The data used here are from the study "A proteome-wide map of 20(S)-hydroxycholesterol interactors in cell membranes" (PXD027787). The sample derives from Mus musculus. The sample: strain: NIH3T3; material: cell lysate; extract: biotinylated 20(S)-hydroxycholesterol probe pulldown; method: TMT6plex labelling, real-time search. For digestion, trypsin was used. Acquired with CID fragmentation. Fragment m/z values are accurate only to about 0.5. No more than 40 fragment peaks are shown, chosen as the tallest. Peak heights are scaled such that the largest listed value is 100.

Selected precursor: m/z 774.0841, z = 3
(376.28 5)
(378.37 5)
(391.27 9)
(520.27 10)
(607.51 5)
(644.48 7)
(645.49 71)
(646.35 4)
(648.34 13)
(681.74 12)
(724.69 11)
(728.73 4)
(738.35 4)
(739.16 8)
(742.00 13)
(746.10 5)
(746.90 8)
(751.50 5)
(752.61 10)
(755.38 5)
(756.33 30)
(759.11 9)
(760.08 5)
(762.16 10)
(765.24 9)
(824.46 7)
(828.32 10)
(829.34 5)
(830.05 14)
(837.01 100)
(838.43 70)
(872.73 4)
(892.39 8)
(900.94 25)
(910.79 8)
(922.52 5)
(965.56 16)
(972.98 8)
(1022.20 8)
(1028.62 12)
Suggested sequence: NYLEQPGK[+229.1629]EC[+57.0215]VQPATK[+229.1629], 99%
Modified residues: a TMT 6/10/11-plex tag on K8, carbamidomethylation on C10 and a TMT 6/10/11-plex tag on K16
Mass error: +0.3 ppm
Intensity explained: 61%
Taxon: Mus musculus
Observed mass: 2319.230 Da
Residues whose order the peaks leave open: N1-Y2, P6-C10, V11-Q12, P13-A14
Interpreted peaks:
(376.28 5) (y1)
(378.37 5) (unknown)
(391.27 9) (b3)
(520.27 10) (b4)
(607.51 5) (unknown)
(644.48 7) (unknown)
(645.49 71) (y4)
(646.35 4) (y4 isotope)
(648.34 13) (b5)
(681.74 12) (unknown)
(724.69 11) (unknown)
(728.73 4) (unknown)
(738.35 4) (unknown)
(739.16 8) (unknown)
(742.00 13) (unknown)
(746.10 5) (unknown)
(746.90 8) (unknown)
(751.50 5) (unknown)
(752.61 10) (unknown)
(755.38 5) (unknown)
(756.33 30) (unknown)
(759.11 9) (unknown)
(760.08 5) (unknown)
(762.16 10) (unknown)
(765.24 9) (unknown)
(824.46 7) (unknown)
(828.32 10) (unknown)
(829.34 5) (unknown)
(830.05 14) (unknown)
(837.01 100) (y11++)
(838.43 70) (b12++)
(872.73 4) (y6)
(892.39 8) (unknown)
(900.94 25) (y12++)
(910.79 8) (unknown)
(922.52 5) (b14++)
(965.56 16) (y13++)
(972.98 8) (b15++)
(1022.20 8) (y14++)
(1028.62 12) (unknown)